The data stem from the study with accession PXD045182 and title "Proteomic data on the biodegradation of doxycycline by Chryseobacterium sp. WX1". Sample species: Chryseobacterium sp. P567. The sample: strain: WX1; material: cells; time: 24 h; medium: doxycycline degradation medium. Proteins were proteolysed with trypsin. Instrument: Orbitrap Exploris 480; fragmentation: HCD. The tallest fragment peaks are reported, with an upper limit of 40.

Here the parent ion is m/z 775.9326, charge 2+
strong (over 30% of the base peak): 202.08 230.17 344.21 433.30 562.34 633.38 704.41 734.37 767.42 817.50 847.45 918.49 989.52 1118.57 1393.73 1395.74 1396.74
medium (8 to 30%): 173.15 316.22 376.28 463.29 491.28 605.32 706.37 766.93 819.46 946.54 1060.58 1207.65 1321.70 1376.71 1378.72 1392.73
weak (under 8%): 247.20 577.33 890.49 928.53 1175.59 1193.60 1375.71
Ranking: {"[+229.1629]-NFNELAAEGK[+229.1629]": "99%"}
Modified residues: a TMT 6/10/11-plex tag on the N-terminus and a TMT 6/10/11-plex tag on K10
Chemical formula: C63[13C]8H113N15[15N]2O21
Intensity explained: 77%
Backbone bonds with an ion: 9 of 9
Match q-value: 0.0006
Precursor neutral mass: 1549.851 Da
Stretches of unproven order: none
Matched peaks:
- whole tag, 230.17
- a1, 316.22
- b1, 344.21
- y1, 376.28
- y2, 433.30
- a2, 463.29
- b2, 491.28
- y3, 562.34
- a3, 577.33
- b3, 605.32
- y4, 633.38
- y5, 704.41
- a4, 706.37
- b4, 734.37
- prec-H2O²⁺, 766.93
- prec-NH3²⁺, 767.42
- y6, 817.50
- a5, 819.46
- b5, 847.45
- a6, 890.49
- b6, 918.49
- y7-H2O, 928.53
- y7, 946.54
- b7, 989.52
- y8, 1060.58
- b8, 1118.57
- b9, 1175.59
- y9, 1207.65